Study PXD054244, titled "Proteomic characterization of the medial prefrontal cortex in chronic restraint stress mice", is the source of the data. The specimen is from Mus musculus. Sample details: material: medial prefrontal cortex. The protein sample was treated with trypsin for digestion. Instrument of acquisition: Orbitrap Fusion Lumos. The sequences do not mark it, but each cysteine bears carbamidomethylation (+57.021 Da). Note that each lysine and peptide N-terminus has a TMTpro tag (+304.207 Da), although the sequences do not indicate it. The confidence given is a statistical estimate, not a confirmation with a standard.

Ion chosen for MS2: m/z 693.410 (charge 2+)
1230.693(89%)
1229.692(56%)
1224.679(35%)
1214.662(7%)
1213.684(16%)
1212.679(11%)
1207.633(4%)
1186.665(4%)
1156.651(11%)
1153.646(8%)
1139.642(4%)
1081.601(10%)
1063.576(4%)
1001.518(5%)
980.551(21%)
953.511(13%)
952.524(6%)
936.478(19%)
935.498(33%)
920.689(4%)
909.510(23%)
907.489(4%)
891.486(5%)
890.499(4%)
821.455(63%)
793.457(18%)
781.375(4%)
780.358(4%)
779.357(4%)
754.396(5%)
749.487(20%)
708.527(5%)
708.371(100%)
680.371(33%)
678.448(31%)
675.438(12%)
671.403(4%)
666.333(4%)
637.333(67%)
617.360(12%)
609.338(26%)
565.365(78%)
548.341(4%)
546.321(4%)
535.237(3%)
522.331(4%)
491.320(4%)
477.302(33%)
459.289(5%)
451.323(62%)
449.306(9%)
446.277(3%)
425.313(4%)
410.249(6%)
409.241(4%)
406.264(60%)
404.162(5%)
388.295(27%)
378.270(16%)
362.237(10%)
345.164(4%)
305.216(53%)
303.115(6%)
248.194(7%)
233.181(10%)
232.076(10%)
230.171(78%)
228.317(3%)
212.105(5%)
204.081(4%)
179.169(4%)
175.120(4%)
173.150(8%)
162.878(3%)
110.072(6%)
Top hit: TACAINK
Probability correct: 99%
Competing matches: n/a
Formula: C47[13C]14H106N12[15N]4O17S | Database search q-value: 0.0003 | Observed mass: 1384.805 Da | Order not fixed by the main ion series: none
Identified fragments: 708.37 is b(4); 565.37 is y(2); 637.33 is b(3); 821.46 is b(5); 451.32 is y(1); 406.26 is b(1); 305.22 is cleaved tag; 477.30 is b(2); 935.50 is b(6); 680.37 is a(4); 678.45 is y(3); 609.34 is a(3); 980.55 is y(6); 749.49 is y(4); 793.46 is a(5); 378.27 is a(1); 232.08 is int(AC); 449.31 is a(2); 303.12 is int(ACA); 459.29 is b(2)-18; 548.34 is y(2)-17; 204.08 is int(AC-28)